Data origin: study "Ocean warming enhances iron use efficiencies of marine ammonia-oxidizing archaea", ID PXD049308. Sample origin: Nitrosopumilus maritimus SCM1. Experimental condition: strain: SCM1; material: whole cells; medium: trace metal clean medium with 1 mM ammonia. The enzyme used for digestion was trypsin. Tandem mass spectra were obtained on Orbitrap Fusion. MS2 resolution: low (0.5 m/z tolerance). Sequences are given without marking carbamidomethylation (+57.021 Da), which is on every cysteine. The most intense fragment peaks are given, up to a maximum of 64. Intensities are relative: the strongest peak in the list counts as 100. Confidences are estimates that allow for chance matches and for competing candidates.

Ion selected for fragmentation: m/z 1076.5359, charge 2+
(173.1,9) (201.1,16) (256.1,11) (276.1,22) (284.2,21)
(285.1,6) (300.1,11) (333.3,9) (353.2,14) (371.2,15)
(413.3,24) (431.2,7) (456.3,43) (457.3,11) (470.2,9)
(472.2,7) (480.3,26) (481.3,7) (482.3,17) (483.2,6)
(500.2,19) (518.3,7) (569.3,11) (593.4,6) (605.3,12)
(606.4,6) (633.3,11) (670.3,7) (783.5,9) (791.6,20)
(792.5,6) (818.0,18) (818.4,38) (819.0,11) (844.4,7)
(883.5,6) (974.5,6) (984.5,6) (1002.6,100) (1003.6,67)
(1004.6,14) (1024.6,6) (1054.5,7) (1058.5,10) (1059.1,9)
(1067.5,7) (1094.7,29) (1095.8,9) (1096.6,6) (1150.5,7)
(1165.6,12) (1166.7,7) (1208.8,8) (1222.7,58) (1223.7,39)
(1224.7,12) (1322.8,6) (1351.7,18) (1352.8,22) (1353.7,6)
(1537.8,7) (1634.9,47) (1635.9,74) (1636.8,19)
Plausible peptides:
* SLSTEPWEGYPNPTIFSVK	firm
Formula: C100H146N22O31; Calculated monoisotopic mass: 2151.0524 Da; Precursor error: +2.2 ppm; Matched intensity: 49%; Protein match: Dihydroorotate dehydrogenase (pyrD, A9A3M4); Organism: Nitrosopumilus maritimus; Measured neutral mass: 2151.057 Da; Order taken from the database: S1-L2, S3-E5, P11-N12, P13-T14, S17-K19
Marked peaks: y9 = 1002.6; y9 13C = 1003.6; y11 = 1222.7; y14 = 1634.9; y11 13C = 1223.7; y4 = 480.3; y7 = 791.6; b5-H2O = 500.2; y12 = 1351.7; y14²⁺ = 818.0; b2 = 201.1; b4-H2O = 371.2; y10 = 1165.6; y3 = 333.3; a2 = 173.1; b7-H2O = 783.5; b10 = 1150.5; y4 13C = 481.3; b5 = 518.3; prec-H2O²⁺ = 1067.5; y13 = 1537.8; y10 13C = 1166.7; y5 = 593.4; y7 13C = 792.5; y9-H2O = 984.5